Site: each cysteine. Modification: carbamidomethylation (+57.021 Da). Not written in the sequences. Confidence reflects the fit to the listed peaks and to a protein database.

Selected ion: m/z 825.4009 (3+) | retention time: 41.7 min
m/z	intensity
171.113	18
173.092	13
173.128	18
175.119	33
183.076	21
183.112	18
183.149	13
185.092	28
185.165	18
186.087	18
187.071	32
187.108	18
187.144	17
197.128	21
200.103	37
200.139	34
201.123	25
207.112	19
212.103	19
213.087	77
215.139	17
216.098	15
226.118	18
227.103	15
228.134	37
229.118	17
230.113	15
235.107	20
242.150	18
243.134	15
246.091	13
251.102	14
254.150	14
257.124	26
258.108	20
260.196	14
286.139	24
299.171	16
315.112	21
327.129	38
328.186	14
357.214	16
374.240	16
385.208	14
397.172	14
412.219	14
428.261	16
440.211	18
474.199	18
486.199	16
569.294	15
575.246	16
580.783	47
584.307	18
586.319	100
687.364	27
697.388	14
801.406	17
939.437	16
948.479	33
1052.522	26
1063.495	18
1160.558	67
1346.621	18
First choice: AQGIDVINMSVGEPDFNTPDNIK
Match confidence: high
Mods: none
Error: +0.6 ppm
Share of listed intensity explained: 44%
Bond coverage: 12 of 22
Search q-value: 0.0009
Measured neutral mass: 2473.181 Da
Residues whose order the peaks leave open: A1-Q2, I4-V6, N8-V11, G12-E13, P14-D15, P19-D20, I22-K23
Matched peaks: y(5) 586.32, y(10) 1160.56, y(10)(2+) 580.78, internal-PDN 327.13, b(2) 200.10, y(8) 948.48, y(6) 687.36, b(3) 257.12, internal-GID 286.14, b(2)-17 183.08, internal-PDNI 440.21, b(6) 584.31, y(12) 1346.62, internal-PDFN 474.20, y(7) 801.41, internal-PDFNT 575.25, internal-QGI 299.17, y(3)-17 357.21, y(3) 374.24, y(5)-17 569.29, y(2) 260.20, internal-GIDV 385.21, internal-IDV 328.19, b(7) 697.39

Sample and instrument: The enzyme used for digestion was trypsin. Acquisition: HCD on Q Exactive.